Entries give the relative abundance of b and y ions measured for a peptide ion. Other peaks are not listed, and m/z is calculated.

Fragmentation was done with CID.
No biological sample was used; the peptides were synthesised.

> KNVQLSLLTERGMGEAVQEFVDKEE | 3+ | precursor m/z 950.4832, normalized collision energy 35
277.103 0.6 = y2
292.182 0.3 = b5^2
310.150 0.5 = y5^2
342.214 12.3 = b3
392.240 0.8 = b7^2
405.198 14.1 = y3
448.206 0.9 = y7^2
470.272 4.0 = b4
499.306 0.7 = b9^2
512.235 0.6 = y8^2
520.225 11.1 = y4
583.356 6.6 = b5
597.288 1.4 = y10^2
619.293 11.6 = y5
670.388 4.8 = b6
690.320 3.3 = y12^2
735.909 4.1 = b13^2
755.840 4.6 = y13^2
764.419 5.2 = b14^2
766.362 15.6 = y6
783.472 5.1 = b7
784.351 6.5 = y14^2
828.941 20.4 = b15^2
862.401 18.4 = y15^2
864.459 24.3 = b16^2
895.404 54.0 = y7
896.556 15.6 = b8
913.993 25.7 = b17^2
926.923 9.4 = y16^2
977.447 17.8 = y17^2
978.023 17.8 = b18^2
997.604 2.7 = b9
1023.463 6.3 = y8
1033.989 17.7 = y18^2
1042.544 33.6 = b19^2
1090.531 6.8 = y19^2
1116.078 37.2 = b20^2
1122.531 5.5 = y9
1126.647 4.5 = b10
1134.047 47.3 = y20^2
1165.612 54.8 = b21^2
1190.589 31.9 = y21^2
1193.568 10.9 = y10
1223.126 70.8 = b22^2
1254.618 36.5 = y22^2
1282.748 3.0 = b11
1287.173 13.0 = b23^2
1304.152 21.0 = y23^2
1322.611 2.7 = y11
1339.769 2.9 = b12
1361.174 100.0 = y24^2
1379.633 5.9 = y12
1470.810 1.7 = b13
1510.673 2.0 = y13
1527.831 0.9 = b14
1567.694 2.1 = y14
1656.874 1.0 = b15
1723.796 0.5 = y15
1727.911 1.3 = b16
1826.979 1.7 = b17
1852.838 0.2 = y16
1953.886 0.3 = y17
1955.038 0.4 = b18

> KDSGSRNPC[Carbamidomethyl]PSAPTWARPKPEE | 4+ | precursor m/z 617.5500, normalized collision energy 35
194.595 0.1 = b4^2
211.110 0.2 = b6^3
238.111 1.3 = b5^2
244.129 2.9 = b2
249.124 0.1 = b7^3
276.152 0.3 = y7^3
277.103 0.7 = y2
281.475 0.1 = b8^3
300.155 0.6 = y5^2
316.162 0.6 = b6^2
331.161 1.0 = b3
338.179 0.4 = y8^3
367.170 0.6 = b10^3
371.861 0.9 = y9^3
373.183 2.5 = b7^2
374.156 16.7 = y3
378.206 0.8 = y6^2
388.183 1.0 = b4
396.181 0.7 = b11^3
404.212 0.6 = y10^3
413.725 2.2 = y7^2
421.709 4.4 = b8^2
452.210 1.4 = b13^3
475.215 1.7 = b5
489.253 8.3 = y13^3
501.725 17.0 = b9^2
502.251 11.5 = y4
506.764 2.7 = y8^2
542.596 3.1 = y14^3
547.919 4.1 = b15^3
550.251 2.3 = b10^2
557.288 1.9 = y9^2
574.947 7.3 = y15^3
593.767 2.6 = b11^2
599.304 9.6 = y5
605.814 26.4 = y10^2
629.286 12.0 = b12^2
631.316 1.1 = b6
641.333 8.4 = y11^2
677.812 1.4 = b13^2
684.849 6.1 = y12^2
694.006 2.3 = y18^3
698.681 30.6 = b19^3
713.013 21.0 = y19^3
728.336 12.9 = b14^2
733.375 100.0 = y13^2
745.359 5.7 = b7
755.405 3.5 = y6
813.391 6.3 = y14^2
821.376 1.7 = b15^2
826.442 6.6 = y7
842.411 0.6 = b8
861.917 10.5 = y15^2
918.939 2.1 = y16^2
934.945 0.4 = b17^2
983.471 16.0 = b18^2
1002.442 0.5 = b9
1012.521 4.3 = y8
1040.505 1.0 = y18^2
1047.519 0.4 = b19^2
1069.016 0.6 = y19^2
1099.495 0.3 = b10
1112.532 0.8 = y20^2
1113.569 2.5 = y9
1160.566 0.1 = b21^2
1186.527 0.2 = b11
1210.621 13.0 = y10
1257.564 0.6 = b12
1281.659 0.9 = y11
1368.691 0.6 = y12
1465.743 1.4 = y13

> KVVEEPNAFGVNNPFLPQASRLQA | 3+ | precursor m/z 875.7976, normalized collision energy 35
244.153 0.3 = y4^2
287.669 0.5 = y5^2
323.188 2.2 = y6^2
327.239 2.9 = b3
331.198 6.6 = y3
387.217 1.9 = y7^2
434.232 1.8 = b8^2
435.743 38.5 = y8^2
456.282 8.3 = b4
487.299 13.3 = y4
492.285 5.3 = y9^2
507.766 1.3 = b9^2
536.277 2.0 = b10^2
574.331 25.9 = y5
585.324 23.3 = b5
614.346 46.3 = y11^2
645.368 24.5 = y6
671.367 15.5 = y12^2
682.377 6.6 = b6
699.854 27.1 = b13^2
728.389 10.2 = y13^2
748.381 12.3 = b14^2
773.426 19.0 = y7
777.923 8.7 = y14^2
796.420 16.0 = b7
806.434 17.1 = y15^2
821.915 26.2 = b15^2
867.457 39.5 = b8
870.479 100.0 = y8
878.457 6.3 = b16^2
915.487 3.2 = y17^2
983.563 27.9 = y9
991.013 18.0 = b18^2
1014.525 20.2 = b9
1021.034 18.4 = y19^2
1026.531 33.5 = b19^2
1070.047 8.2 = b20^2
1071.547 7.2 = b10
1085.556 3.8 = y20^2
1130.632 7.4 = y10
1148.098 51.9 = b21^2
1150.077 7.1 = y21^2
1170.615 16.5 = b11
1199.611 5.7 = y22^2
1204.640 69.0 = b22^2
1227.684 28.1 = y11
1249.145 4.0 = y23^2
1268.669 2.4 = b23^2
1284.658 9.9 = b12
1341.727 2.5 = y12
1398.701 13.5 = b13
1455.770 3.5 = y13
1495.754 0.3 = b14
1611.860 1.0 = y15
1642.822 2.3 = b15
1755.906 11.3 = b16
1758.929 2.5 = y16

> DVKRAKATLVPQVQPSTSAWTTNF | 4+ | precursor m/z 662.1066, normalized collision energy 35
215.103 2.2 = b2
233.482 0.7 = b6^3
250.153 0.4 = b4^2
257.161 0.3 = b7^3
280.129 7.0 = y2
290.843 0.3 = b8^3
328.538 1.0 = b9^3
343.198 1.0 = b3
381.177 4.5 = y3
385.238 2.3 = b7^2
435.761 2.0 = b8^2
436.598 4.4 = b12^3
482.225 19.3 = y4
492.303 6.2 = b9^2
499.299 3.5 = b4
541.838 23.3 = b10^2
544.658 11.3 = b15^3
570.336 11.2 = b5
573.669 11.2 = b16^3
590.364 6.2 = b11^2
607.351 15.2 = b17^3
636.362 9.1 = b18^3
654.393 9.1 = b12^2
660.041 0.1 = b19^3
668.304 6.0 = y5
698.431 3.1 = b6
703.928 37.0 = b13^2
739.341 5.3 = y6
755.750 33.9 = b21^3
767.957 100.0 = b14^2
768.410 100.0 = y21^3
769.468 31.8 = b7
811.108 5.6 = y22^3
816.483 16.7 = b15^2
826.373 5.9 = y7
827.447 59.9 = b23^3
870.516 5.4 = b8
910.523 37.0 = b17^2
927.421 4.1 = y8
954.039 1.3 = b18^2
983.600 2.0 = b9
989.558 6.4 = b19^2
1014.453 2.1 = y9
1038.542 0.6 = y19^2
1082.597 4.4 = b20^2
1082.668 4.4 = b10
1111.505 46.5 = y10
1179.721 0.2 = b11
1183.645 0.5 = b22^2
1239.564 1.7 = y11
1240.666 1.7 = b23^2
1265.693 0.1 = y23^2
1307.779 0.1 = b12
1338.632 0.2 = y12

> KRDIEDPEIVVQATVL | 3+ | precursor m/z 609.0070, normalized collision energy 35
231.170 2.9 = y2
257.161 0.1 = b4^2
285.203 0.1 = b2
321.682 0.1 = b5^2
332.218 0.9 = y3
379.196 5.6 = b6^2
400.230 0.4 = b3
403.255 0.8 = y4
427.722 0.4 = b7^2
492.243 1.3 = b8^2
513.314 0.4 = b4
531.314 2.3 = y5
548.785 5.1 = b9^2
598.320 5.4 = b10^2
630.382 2.1 = y6
642.357 4.1 = b5
647.854 6.3 = b11^2
711.883 7.2 = b12^2
729.451 1.7 = y7
747.402 8.8 = b13^2
757.384 3.6 = b6
797.925 51.2 = b14^2
842.535 0.2 = y8
847.460 100.0 = b15^2
854.437 1.2 = b7
971.577 0.4 = y9
983.479 0.1 = b8
1068.630 1.1 = y10
1096.563 0.1 = b9
1183.657 0.1 = y11

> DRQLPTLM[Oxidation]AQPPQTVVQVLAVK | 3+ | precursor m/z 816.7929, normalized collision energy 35
246.181 1.1 = y2
257.143 0.5 = b4^2
265.189 0.1 = y5^2
272.135 1.1 = b2
317.218 1.1 = y3
329.218 1.1 = y6^2
356.193 0.8 = b6^2
378.753 0.5 = y7^2
400.194 1.2 = b3
412.735 0.6 = b7^2
428.287 0.8 = y8^2
430.302 1.7 = y4
486.253 6.0 = b8^2
513.278 13.3 = b4
521.771 3.9 = b9^2
529.371 2.7 = y5
542.840 3.5 = y10^2
585.800 12.3 = b10^2
591.366 0.4 = y11^2
610.331 1.7 = b5
634.327 7.3 = b11^2
639.893 100.0 = y12^2
657.429 4.2 = y6
682.853 2.0 = b12^2
703.922 8.2 = y13^2
711.378 3.8 = b6
739.440 4.1 = y14^2
746.882 3.8 = b13^2
756.498 6.6 = y7
797.406 8.4 = b14^2
824.462 4.7 = b7
846.941 1.9 = b15^2
855.566 2.1 = y8
869.500 1.5 = y16^2
896.475 3.3 = b16^2
956.614 3.2 = y9
960.504 4.6 = b17^2
968.550 11.0 = y18^2
971.498 4.6 = b8
1010.038 3.0 = b18^2
1042.535 2.3 = b9
1066.580 6.9 = b19^2
1089.122 1.6 = y20^2
1102.099 7.9 = b20^2
1151.633 3.8 = b21^2
1167.172 1.4 = y21^2
1170.594 42.8 = b10
1181.725 6.6 = y11
1267.646 0.2 = b11
1278.778 31.8 = y12
1406.837 0.6 = y13
1737.993 0.2 = y16

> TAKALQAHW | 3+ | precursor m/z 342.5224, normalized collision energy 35
173.092 14.2 = b2
205.097 9.4 = y1
207.100 1.6 = y3^2
243.158 9.2 = b5^2
271.130 5.9 = y4^2
301.187 0.8 = b3
307.187 18.2 = b6^2
327.672 2.7 = y5^2
342.706 0.4 = b7^2
363.190 0.5 = y6^2
372.224 1.4 = b4
411.235 10.4 = b8^2
413.193 39.9 = y3
427.238 100.0 = y7^2
462.756 59.7 = y8^2
485.308 4.5 = b5
541.252 11.3 = y4
613.367 0.4 = b6
654.336 0.5 = y5
684.404 1.0 = b7
725.373 1.7 = y6

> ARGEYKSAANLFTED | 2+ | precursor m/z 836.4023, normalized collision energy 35
263.087 2.5 = y2
285.167 1.0 = b3
364.135 4.3 = y3
396.704 0.4 = b7^2
414.210 17.0 = b4
432.222 2.3 = b8^2
467.741 2.1 = b9^2
511.203 11.6 = y4
524.762 2.8 = b10^2
548.269 1.3 = y10^2
577.273 26.5 = b5
581.304 10.4 = b11^2
624.288 7.6 = y5
654.838 24.2 = b12^2
694.322 4.1 = y12^2
705.362 74.1 = b13^2
705.368 74.1 = b6
738.330 13.8 = y6
769.884 100.0 = b14^2
792.400 27.8 = b7
800.884 11.1 = y14^2
809.368 14.3 = y7
863.437 21.2 = b8
880.405 2.8 = y8
934.474 35.8 = b9
967.437 8.9 = y9
1048.517 26.7 = b10
1095.532 8.0 = y10
1161.601 46.6 = b11
1258.595 13.4 = y11
1308.670 20.9 = b12
1409.717 1.6 = b13
1444.659 4.6 = y13
1538.760 0.4 = b14

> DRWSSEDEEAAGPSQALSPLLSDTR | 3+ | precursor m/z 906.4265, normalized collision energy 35
272.135 0.5 = b2
276.167 5.8 = y2
296.158 1.0 = y5^2
316.643 1.8 = b5^2
381.164 1.6 = b6^2
391.194 3.2 = y3
401.227 2.8 = y7^2
438.678 1.3 = b7^2
458.215 0.9 = b3
478.226 9.6 = y4
501.285 2.4 = y9^2
503.199 1.5 = b8^2
545.247 3.0 = b4
567.720 3.2 = b9^2
591.310 6.8 = y5
603.239 5.3 = b10^2
632.279 2.6 = b5
638.757 4.3 = b11^2
644.349 2.0 = y12^2
667.268 5.3 = b12^2
692.875 18.7 = y13^2
704.394 5.9 = y6
715.795 2.8 = b13^2
721.386 25.3 = y14^2
756.904 15.3 = y15^2
759.311 10.5 = b14^2
761.321 4.8 = b6
792.423 14.5 = y16^2
801.446 56.6 = y7
856.944 5.7 = y17^2
858.858 31.8 = b16^2
876.348 12.5 = b7
888.479 100.0 = y8
915.400 2.3 = b17^2
921.466 1.9 = y18^2
958.917 53.4 = b18^2
978.979 3.3 = y19^2
1001.563 34.0 = y9
1005.391 5.5 = b8
1007.443 3.4 = b19^2
1063.985 9.2 = b20^2
1072.600 18.5 = y10
1087.016 4.1 = y21^2
1120.527 29.1 = b21^2
1130.532 3.0 = y22^2
1134.433 8.7 = b9
1164.043 5.0 = b22^2
1200.658 10.7 = y11
1205.471 9.3 = b10
1221.556 7.3 = b23^2
1223.572 1.5 = y23^2
1272.080 3.7 = b24^2
1276.508 22.8 = b11
1287.690 2.7 = y12
1333.529 13.6 = b12
1384.743 5.3 = y13
1441.765 3.9 = y14
1512.802 1.4 = y15
1517.614 2.0 = b14
1583.839 0.5 = y16
1716.710 0.8 = b16
1916.826 0.8 = b18

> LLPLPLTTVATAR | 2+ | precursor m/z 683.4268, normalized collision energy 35
227.175 2.0 = b2
246.156 0.2 = y2
324.228 2.4 = b3
347.204 1.0 = y3
360.206 0.1 = y7^2
416.748 0.1 = y8^2
418.241 1.6 = y4
437.312 4.2 = b4
465.274 14.3 = y9^2
517.309 1.1 = y5
521.816 0.3 = y10^2
534.365 0.2 = b5
570.343 100.0 = y11^2
618.357 1.8 = y6
626.885 1.5 = y12^2
647.449 0.5 = b6
719.405 2.4 = y7
748.497 0.6 = b7
832.489 0.5 = y8
849.544 0.3 = b8
929.541 39.6 = y9
948.613 0.5 = b9
1019.650 0.4 = b10
1042.625 1.1 = y10
1120.698 0.2 = b11
1139.678 14.0 = y11
1191.735 0.2 = b12
1252.762 0.1 = y12

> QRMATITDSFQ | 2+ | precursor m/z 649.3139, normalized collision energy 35
285.167 3.8 = b2
294.145 25.5 = y2
351.192 1.1 = b6^2
381.177 11.3 = y3
401.716 0.7 = b7^2
416.207 3.6 = b3
459.229 6.4 = b8^2
487.245 21.9 = b4
496.204 17.8 = y4
502.745 23.2 = b9^2
576.279 36.3 = b10^2
585.285 7.0 = y10^2
588.292 20.0 = b5
597.251 73.9 = y5
701.376 95.2 = b6
710.336 20.8 = y6
802.424 34.5 = b7
811.383 28.8 = y7
882.420 4.6 = y8
917.451 39.5 = b8
1004.483 41.9 = b9
1013.461 8.4 = y9
1151.551 100.0 = b10
1169.562 1.3 = y10

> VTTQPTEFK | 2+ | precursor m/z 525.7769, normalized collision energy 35
147.113 0.1 = y1
201.123 22.6 = b2
294.181 20.5 = y2
302.171 1.1 = b3
311.166 0.8 = y5^2
375.195 0.9 = y6^2
423.224 1.7 = y3
425.719 46.1 = y7^2
430.230 20.8 = b4
476.243 12.8 = y8^2
524.271 0.1 = y4
621.324 100.0 = y5
628.330 1.6 = b6
749.383 17.8 = y6
757.373 10.4 = b7
850.430 82.1 = y7
904.441 4.5 = b8
951.478 6.5 = y8

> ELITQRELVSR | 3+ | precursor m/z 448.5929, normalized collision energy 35
175.119 0.9 = y1
181.113 0.6 = y3^2
237.655 1.2 = y4^2
243.134 2.0 = b2
262.151 6.1 = y2
302.177 0.2 = y5^2
356.218 0.8 = b3
361.219 27.3 = y3
371.216 1.5 = b6^2
380.227 27.8 = y6^2
435.738 17.4 = b7^2
444.257 1.3 = y7^2
474.303 6.1 = y4
492.280 0.6 = b8^2
494.780 100.0 = y8^2
541.814 0.5 = b9^2
551.322 17.1 = y9^2
585.324 0.3 = b5
585.330 0.3 = b10^2
603.346 2.2 = y5
607.864 0.2 = y10^2
870.468 0.1 = b7
983.552 0.1 = b8